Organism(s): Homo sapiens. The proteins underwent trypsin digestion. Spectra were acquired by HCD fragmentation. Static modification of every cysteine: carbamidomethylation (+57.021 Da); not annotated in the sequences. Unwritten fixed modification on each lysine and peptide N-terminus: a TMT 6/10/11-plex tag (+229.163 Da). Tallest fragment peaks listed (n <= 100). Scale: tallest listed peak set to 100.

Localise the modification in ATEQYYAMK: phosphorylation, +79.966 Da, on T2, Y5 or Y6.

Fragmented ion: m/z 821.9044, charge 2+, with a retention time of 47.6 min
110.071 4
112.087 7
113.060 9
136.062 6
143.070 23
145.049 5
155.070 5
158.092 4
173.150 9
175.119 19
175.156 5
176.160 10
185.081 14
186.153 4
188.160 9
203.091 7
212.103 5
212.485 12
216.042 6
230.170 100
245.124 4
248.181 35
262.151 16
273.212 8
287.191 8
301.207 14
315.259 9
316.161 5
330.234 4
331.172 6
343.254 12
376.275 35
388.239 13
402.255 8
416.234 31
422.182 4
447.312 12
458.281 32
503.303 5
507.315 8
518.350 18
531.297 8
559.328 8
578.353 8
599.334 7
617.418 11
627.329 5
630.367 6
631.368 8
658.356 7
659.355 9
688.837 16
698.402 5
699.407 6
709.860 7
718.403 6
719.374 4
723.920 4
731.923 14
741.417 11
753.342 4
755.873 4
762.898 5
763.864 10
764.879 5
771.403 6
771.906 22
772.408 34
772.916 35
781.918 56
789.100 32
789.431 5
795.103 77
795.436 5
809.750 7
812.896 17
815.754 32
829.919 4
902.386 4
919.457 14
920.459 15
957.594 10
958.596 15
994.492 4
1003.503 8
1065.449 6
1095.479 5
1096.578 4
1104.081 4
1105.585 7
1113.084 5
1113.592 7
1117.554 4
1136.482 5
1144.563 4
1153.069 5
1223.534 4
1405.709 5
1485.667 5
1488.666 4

Take y4 at 741.417 and b5 at 902.386: this evidence fits Y5 and not Y6. Compatible with b2 at 402.255, b3 at 531.297 and b4 at 659.355: Y5. Not compatible: T2. The site is Y5: ATEQY[Phospho]YAMK.

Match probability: 0.99
Identified fragments: y1 = 376.275, y2 = 507.315, y3 = 578.353, y4 = 741.417, b1 = 301.207, b2 = 402.255, b3 = 531.297, b4 = 659.355, b5 = 902.386, b6 = 1065.449, b7 = 1136.482, y6-NH3 = 1095.479, y7-H2O = 1223.534, a1 = 273.212, a3 = 503.303, precursor-H3PO4(2+) = 772.916, precursor-H2O(2+) = 812.896, immonium Y(ph) = 216.042, tag ion = 230.170